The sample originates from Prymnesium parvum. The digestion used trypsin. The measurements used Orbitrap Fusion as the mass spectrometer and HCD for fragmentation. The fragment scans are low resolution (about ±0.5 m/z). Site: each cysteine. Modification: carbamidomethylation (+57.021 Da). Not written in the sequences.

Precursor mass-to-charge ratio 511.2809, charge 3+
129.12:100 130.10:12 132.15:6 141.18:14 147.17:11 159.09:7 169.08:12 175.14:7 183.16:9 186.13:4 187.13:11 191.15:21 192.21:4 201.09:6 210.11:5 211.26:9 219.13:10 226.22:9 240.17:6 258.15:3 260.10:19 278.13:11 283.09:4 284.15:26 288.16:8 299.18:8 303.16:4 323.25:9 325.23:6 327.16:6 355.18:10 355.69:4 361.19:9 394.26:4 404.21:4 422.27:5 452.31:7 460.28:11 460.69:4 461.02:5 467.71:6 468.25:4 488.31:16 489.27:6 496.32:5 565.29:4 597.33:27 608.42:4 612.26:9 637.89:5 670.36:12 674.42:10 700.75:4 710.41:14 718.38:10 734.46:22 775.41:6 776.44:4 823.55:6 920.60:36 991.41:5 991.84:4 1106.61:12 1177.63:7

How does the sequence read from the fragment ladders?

The precursor m/z of 511.2809 at charge 3+ translates to a neutral mass of 1530.821 Da.

With water plus a proton (19.018) as the starting point, the y ladder from the C-terminus reads:
y1 175.14: +156.12 = R
y2 361.19: +186.05 = W
y3 460.28: +99.09 = V
y4 597.33: +137.05 = H
y5 710.41: +113.08 = L/I
y6 823.55: +113.14 = L/I
y7 920.60: +97.05 = P
y 1106.61: +186.01 = a mass that would fit W, or A + D, or E + G, or S + V
y 1177.63: +71.02 = A
Delta (MH+ - last y): 354.20 = an unassigned stretch

From the N-terminus, the b series, with one proton (1.007) as its origin:
b2 258.15: +257.14 = a mass that would fit A + W, or C(+57.02) + P, or E + K/Q, or R + T
b 612.26: +354.11 = an unassigned stretch

The complement of y 1177.63 lies 97.06 from b 258.15: P

Reading, N- to C-terminus: [gap 257.14]PA[gap 186.01]PLLHVWR (unresolved stretches are given as masses). Read L as L or I.

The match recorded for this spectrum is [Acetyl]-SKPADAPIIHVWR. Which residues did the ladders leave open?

257.14: [Acetyl]-SK, 257.138 by calculation
186.01: DA, 186.064 by calculation
The whole peptide comes to 1530.831 Da, against 1530.821 measured.

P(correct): 0.99
Peak identities: 129.12 [b2++] | 159.09 [Imm-W] | 175.14 [y1] | 240.17 [b2-H2O] | 258.15 [b2] | 299.18 [y4++] | 327.16 [a3] | 355.18 [b3 or b7++] | 361.19 [y2] | 460.28 [y3] | 461.02 [y7++] | 496.32 [y8++] | 597.33 [y4] | 612.26 [b6] | 637.89 [y11++] | 670.36 [b12-H2O++] | 710.41 [y5] | 823.55 [y6] | 920.60 [y7] | 1106.61 [y9] | 1177.63 [y10]